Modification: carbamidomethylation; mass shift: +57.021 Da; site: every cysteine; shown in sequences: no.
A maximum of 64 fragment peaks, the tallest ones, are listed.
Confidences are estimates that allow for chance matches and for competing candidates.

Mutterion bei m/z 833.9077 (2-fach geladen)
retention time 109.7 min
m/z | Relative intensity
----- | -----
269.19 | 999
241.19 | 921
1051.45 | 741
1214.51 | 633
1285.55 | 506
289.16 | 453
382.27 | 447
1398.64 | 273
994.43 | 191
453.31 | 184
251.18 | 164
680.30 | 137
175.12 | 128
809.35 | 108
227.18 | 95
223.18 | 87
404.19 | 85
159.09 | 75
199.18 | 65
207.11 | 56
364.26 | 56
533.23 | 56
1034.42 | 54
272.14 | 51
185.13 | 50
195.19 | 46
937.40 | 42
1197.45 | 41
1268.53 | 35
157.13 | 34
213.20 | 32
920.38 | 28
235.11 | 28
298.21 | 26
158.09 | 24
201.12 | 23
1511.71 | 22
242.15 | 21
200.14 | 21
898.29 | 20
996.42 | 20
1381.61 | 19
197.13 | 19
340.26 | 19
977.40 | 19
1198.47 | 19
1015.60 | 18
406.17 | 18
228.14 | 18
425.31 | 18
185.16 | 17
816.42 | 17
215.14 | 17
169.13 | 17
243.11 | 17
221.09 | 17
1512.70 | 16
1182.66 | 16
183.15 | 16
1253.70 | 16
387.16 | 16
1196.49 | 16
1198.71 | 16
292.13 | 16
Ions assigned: 175.12 -> y1; 289.16 -> y2; 404.19 -> y3; 533.23 -> y4; 680.30 -> y5; 809.35 -> y6; 937.40 -> y7; 994.43 -> y8; 1051.45 -> y9; 1214.51 -> y10; 1285.55 -> y11; 1398.64 -> y12; 1511.71 -> y13; 269.19 -> b2; 382.27 -> b3; 453.31 -> b4; 158.09 -> y1-NH3; 272.14 -> y2-NH3; 387.16 -> y3-NH3; 920.38 -> y7-NH3; 977.40 -> y8-NH3; 1034.42 -> y9-NH3; 1268.53 -> y11-NH3; 1381.61 -> y12-NH3; 251.18 -> b2-H2O; 364.26 -> b3-H2O; 241.19 -> a2; 425.31 -> a4; 157.13 -> internal LA-CO; 185.13 -> internal LA; 199.18 -> internal LL-CO; 207.11 -> internal AY-CO; 221.09 -> internal YG; 227.18 -> internal LL; 235.11 -> internal AY; 243.11 -> internal GGQ; 292.13 -> internal AYG; 298.21 -> internal LLA
Possible identities:
* [Acetyl]-LLLAYGGQEFEDNR (high)
PTMs: acetylation on the N-terminus; Calculated mass: 1665.7999 Da; Mass error: +0.6 ppm; Share of listed intensity explained: 91%; Cleavages seen: 13 of 13; From protein: glutathione transferase (GST sigma, Q5CCJ4); Location: 20-33; Protein's organism: Bombyx mori; Measured neutral mass: 1665.801 Da

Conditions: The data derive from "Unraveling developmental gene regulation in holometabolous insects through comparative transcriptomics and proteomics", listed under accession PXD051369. The sample was sourced from Bombyx mori. Sample details: material: whole animal; time: pupa, day 3 post-pupation; stage: pupa. Digestion was done with trypsin. The instrument in this experiment was Orbitrap Exploris 480; ions were fragmented by HCD.